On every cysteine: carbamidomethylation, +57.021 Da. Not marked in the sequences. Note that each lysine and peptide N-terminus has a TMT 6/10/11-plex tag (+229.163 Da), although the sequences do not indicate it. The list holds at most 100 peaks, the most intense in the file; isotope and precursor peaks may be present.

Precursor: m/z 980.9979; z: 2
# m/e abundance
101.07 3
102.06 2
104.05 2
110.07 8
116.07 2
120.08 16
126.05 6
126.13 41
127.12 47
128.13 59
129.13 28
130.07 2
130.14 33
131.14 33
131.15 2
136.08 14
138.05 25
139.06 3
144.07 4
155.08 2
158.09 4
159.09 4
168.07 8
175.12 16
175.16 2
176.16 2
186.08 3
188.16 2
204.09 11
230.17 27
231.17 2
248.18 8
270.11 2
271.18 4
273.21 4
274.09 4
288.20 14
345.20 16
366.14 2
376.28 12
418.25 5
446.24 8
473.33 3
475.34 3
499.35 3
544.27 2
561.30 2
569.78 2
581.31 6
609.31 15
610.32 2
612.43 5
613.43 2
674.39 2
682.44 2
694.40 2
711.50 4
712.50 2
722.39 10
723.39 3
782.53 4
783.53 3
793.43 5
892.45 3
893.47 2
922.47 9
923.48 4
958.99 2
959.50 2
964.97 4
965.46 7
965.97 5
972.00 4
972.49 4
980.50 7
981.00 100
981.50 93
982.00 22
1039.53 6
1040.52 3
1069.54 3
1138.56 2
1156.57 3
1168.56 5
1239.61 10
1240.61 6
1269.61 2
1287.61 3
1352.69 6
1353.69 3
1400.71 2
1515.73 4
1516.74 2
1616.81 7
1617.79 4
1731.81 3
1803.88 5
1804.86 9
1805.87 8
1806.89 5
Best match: DTYIAEFSMIGSELR
Match confidence: 0.99
Modifications: only the fixed ones
Elemental formula: C84[13C]4H138N19[15N]O28S
Monoisotopic mass: 1959.9815 Da
Share of listed intensity explained: 77%
Backbone bonds with an ion: 12 of 14
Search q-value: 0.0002
Peaks accounted for:
| m/z | ion |
|---|---|
| 981.00 | precursor++ |
| 981.50 | precursor++ isotope |
| 128.13 | reporter |
| 127.12 | reporter |
| 126.13 | reporter |
| 131.14 | reporter |
| 130.14 | reporter |
| 129.13 | reporter |
| 230.17 | intact tag |
| 982.00 | precursor++ 2nd isotope |
| 345.20 | b1+ |
| 175.12 | y1+ |
| 120.08 | imm. F |
| 609.31 | b3+ |
| 288.20 | y2+ |
| 136.08 | imm. Y |
| 722.39 | b4+ |
| 1239.61 | y11+ |
| 922.47 | b6+ |
| 446.24 | b2+ |
| 1616.81 | y14+ |
| 1039.53 | y9+ |
| 581.31 | a3+ |
| 1352.69 | y12+ |
| 1240.61 | y11+ isotope |
| 793.43 | b5+ |
| 418.25 | a2+ |
| 1168.56 | y10+ |
| 972.00 | precursor-H2O++ |
| 1515.73 | y13+ |
| 158.09 | y1-NH3+ |
| 271.18 | y2-NH3+ |
| 923.48 | b6+ isotope |
| 1156.57 | b8+ |
| 892.45 | y8+ |
| 1287.61 | b9+ |
| 1069.54 | b7+ |
| 1040.52 | y9+ isotope |
| 723.39 | b4+ isotope |
| 1353.69 | y12+ isotope |
| 544.27 | y5-NH3+ |
| 674.39 | y6+ |
| 1516.74 | y13+ isotope |
| 694.40 | a4+ |
| 610.32 | b3+ isotope |
| 1269.61 | b9-H2O+ |
| 561.30 | y5+ |
| 104.05 | imm. M |
| 102.06 | imm. E |
| 231.17 | intact tag isotope |
| 1138.56 | b8-H2O+ |
| 1400.71 | b10+ |
| 131.15 | reporter |

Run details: The sample was prepared from Canis lupus. Sample conditions: material: serum. The proteins underwent trypsin digestion. Measurements were performed with Q Exactive as the instrument.